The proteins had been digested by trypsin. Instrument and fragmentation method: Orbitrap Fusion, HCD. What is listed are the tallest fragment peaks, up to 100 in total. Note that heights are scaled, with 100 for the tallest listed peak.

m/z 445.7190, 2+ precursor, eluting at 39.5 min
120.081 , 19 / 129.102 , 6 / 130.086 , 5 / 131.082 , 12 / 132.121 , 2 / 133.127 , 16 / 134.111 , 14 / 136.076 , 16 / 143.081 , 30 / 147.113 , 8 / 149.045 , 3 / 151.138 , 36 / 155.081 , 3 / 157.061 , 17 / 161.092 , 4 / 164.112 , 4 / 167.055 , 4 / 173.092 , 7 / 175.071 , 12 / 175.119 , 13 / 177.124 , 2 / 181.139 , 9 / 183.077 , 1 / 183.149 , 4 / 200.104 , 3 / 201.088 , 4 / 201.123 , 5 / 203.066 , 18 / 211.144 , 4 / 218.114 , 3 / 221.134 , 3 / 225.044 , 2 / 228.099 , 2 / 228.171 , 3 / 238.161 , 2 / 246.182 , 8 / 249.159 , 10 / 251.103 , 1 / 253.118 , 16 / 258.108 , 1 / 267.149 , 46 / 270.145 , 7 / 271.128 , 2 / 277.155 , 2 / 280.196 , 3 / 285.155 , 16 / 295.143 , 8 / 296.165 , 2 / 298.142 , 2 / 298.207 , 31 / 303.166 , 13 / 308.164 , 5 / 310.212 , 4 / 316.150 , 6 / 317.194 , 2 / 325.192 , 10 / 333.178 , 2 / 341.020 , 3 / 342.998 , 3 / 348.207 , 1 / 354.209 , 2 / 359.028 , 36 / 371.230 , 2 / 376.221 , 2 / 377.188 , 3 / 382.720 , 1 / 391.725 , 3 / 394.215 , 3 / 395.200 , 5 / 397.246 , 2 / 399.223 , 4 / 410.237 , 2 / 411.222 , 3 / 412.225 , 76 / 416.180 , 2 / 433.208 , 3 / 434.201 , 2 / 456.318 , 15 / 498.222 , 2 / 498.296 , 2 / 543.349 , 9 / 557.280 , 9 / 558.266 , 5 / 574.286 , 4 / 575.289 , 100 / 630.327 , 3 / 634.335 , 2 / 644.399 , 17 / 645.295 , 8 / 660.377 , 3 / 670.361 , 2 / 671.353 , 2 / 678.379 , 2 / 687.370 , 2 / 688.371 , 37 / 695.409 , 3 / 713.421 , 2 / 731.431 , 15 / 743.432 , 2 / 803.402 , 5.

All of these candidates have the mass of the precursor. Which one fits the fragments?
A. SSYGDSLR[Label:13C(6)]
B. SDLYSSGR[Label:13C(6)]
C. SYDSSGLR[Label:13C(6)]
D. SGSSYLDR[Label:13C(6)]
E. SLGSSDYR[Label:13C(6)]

The answer is B. Matched fragment ions of the b and y series: 4 for A, 9 for B, 3 for C, 3 for D and 3 for E.

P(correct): 99%
Annotated peaks:
mz,ion
136.08,imm(Y)
164.11,y1-17
175.07,a2
181.14,y1
203.07,b2
221.13,y2-17
238.16,y2
298.14,b3-18
308.16,y3-17
316.15,b3
325.19,y3
394.22,y4-18
395.20,y4-17
412.23,y4
557.28,y5-18
558.27,y5-17
575.29,y5
670.36,y6-18
688.37,y6
803.40,y7